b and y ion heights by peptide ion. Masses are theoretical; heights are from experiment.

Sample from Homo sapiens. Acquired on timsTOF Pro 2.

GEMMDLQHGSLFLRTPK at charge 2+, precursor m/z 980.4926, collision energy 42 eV
501.314(36.1) (y4); 761.467(84.3) (y6); 942.381(42.2) (b8); 961.583(100.0) (y8); 1018.604(63.9) (y9); 1155.663(34.9) (y10)
1283.722(40.4) (y11)

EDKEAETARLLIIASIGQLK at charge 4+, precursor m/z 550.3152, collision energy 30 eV
260.197(34.6) (y2); 445.277(52.8) (y4); 502.214(23.1) (b4); 515.744(42.6) (b9++); 558.361(41.4) (y5); 572.286(37.6) (b10++)
573.251(17.9) (b5); 628.828(62.6) (b11++); 645.393(58.3) (y6); 685.370(100.0) (b12++); 702.294(22.2) (b6); 716.430(42.0) (y7)
741.912(56.5) (b13++); 777.430(37.4) (b14++); 803.342(32.4) (b7); 829.514(24.4) (y8); 874.379(15.1) (b8); 1030.480(17.3) (b9)
1256.648(20.1) (b11); 1369.732(19.8) (b12)

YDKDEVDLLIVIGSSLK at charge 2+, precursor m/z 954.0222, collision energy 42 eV
491.282(99.1) (y5); 522.219(56.7) (b4); 604.366(64.8) (y6); 651.262(68.5) (b5); 750.330(100.0) (b6); 816.519(82.9) (y8)
865.357(81.1) (b7); 929.603(85.6) (y9); 978.441(55.9) (b8); 1042.687(56.7) (y10); 1091.526(27.0) (b9); 1500.852(42.3) (y14)